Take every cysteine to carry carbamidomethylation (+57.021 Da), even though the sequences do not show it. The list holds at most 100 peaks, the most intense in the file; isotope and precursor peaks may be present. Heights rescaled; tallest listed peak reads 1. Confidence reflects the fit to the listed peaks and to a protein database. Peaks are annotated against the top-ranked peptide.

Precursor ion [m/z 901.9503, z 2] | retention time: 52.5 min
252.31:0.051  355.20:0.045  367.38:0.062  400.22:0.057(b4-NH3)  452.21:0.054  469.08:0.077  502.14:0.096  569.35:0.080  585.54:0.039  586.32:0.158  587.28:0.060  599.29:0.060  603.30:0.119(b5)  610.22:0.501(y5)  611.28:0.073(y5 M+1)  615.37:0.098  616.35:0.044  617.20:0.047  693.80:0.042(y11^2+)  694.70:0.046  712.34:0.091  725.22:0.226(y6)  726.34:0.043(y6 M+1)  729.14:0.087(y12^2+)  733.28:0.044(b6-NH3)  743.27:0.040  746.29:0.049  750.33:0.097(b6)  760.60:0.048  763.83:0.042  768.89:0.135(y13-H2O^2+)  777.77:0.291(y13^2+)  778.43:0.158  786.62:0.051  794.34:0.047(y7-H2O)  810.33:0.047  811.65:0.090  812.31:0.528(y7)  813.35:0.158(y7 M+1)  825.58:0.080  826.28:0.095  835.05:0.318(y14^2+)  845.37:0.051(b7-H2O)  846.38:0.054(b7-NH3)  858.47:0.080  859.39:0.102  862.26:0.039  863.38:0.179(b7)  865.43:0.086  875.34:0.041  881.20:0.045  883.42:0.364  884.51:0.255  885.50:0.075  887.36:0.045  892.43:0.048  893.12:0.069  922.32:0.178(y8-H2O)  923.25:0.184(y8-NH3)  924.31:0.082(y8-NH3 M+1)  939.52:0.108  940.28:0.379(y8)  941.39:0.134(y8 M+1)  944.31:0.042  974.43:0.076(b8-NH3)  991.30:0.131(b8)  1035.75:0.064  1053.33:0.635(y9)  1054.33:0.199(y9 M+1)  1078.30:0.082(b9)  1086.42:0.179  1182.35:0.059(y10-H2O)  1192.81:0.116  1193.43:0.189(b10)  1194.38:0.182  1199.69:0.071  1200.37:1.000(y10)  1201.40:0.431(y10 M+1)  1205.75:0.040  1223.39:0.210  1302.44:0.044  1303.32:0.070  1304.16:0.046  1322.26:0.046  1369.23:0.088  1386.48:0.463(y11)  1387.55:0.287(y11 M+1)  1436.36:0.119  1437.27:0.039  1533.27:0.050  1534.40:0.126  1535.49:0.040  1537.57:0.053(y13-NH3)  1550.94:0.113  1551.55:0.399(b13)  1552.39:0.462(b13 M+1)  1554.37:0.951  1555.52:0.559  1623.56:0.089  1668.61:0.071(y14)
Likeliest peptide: K[Label:13C(6)]NPAWFLQSDNEDAR[Label:13C(6)]
Match probability: 99%
Share of listed intensity explained: 57%

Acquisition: Sample species: Mus musculus. Sample details: strain: TtT/GF; material: cultured cells; silac mix: vehicle (light) and SB431542 TGFβ receptor I inhibitor (heavy); fraction: fraction 5. Proteolysis: trypsin. The instrument was LTQ Orbitrap. Fragments were measured at unit resolution, so match them within 0.5 m/z.